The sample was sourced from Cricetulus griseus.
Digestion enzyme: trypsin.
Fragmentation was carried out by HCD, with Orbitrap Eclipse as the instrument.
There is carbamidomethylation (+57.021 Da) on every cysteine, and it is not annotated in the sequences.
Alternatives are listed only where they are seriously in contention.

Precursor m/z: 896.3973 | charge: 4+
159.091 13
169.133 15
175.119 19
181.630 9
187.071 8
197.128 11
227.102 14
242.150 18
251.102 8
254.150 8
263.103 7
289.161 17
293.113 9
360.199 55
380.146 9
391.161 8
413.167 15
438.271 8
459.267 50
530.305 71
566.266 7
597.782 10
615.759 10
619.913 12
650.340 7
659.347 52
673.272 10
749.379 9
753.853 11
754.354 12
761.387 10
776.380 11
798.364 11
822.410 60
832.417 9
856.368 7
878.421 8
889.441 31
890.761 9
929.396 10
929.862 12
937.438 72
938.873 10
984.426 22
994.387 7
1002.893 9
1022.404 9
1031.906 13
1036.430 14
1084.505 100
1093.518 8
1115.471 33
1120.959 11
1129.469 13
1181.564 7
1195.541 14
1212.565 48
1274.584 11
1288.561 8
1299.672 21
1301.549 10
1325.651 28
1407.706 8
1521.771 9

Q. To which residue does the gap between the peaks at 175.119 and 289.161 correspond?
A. The separation is 114.042, consistent with asparagine (N) at residue mass 114.043.

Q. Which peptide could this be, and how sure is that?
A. ADPEADKEQMWDDEENTGPVLQFDYEAVANR, 0.99

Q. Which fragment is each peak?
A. 175.119 = y1, 289.161 = y2, 360.199 = y3, 459.267 = y4, 530.305 = y5, 659.347 = y6, 822.410 = y7, 937.438 = y8, 1084.505 = y9, 1212.565 = y10, 1325.651 = y11, 1521.771 = y13, 761.387 = y13²⁺, 187.071 = b2, 413.167 = b4, 856.368 = b8, 984.426 = b9, 1115.471 = b10, 1301.549 = b11, 1002.893 = b17²⁺, 1129.469 = b20²⁺, 1195.541 = y10-NH3, 597.782 = y10-H2O²⁺, 994.387 = b17-NH3²⁺, 1022.404 = b18-H2O²⁺, 1120.959 = b20-NH3²⁺, 169.133 = int. PV-CO, 197.128 = int. PV, 227.102 = int. PE, 242.150 = int. LQ, 254.150 = int. GPV, 263.103 = int. FD, 293.113 = int. YE, 391.161 = int. QFD, 438.271 = int. PVLQ, 159.091 = imm(W)

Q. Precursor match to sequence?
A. Since the calculated m/z is 896.3955, the error works out to +2.0 ppm.

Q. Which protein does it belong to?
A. Ribosomal RNA processing 1 (Rrp1, A0A3L7IEK8), residues 275 to 305; number of other genes with the same peptide: 1.

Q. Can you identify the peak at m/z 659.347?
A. Identity of m/z 659.347: y6 - the last 6 residues (EAVANR), charge 1+.

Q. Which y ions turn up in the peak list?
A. y1, y2, y3, y4, y5, y6, y7, y8, y9, y10, y11 and y13.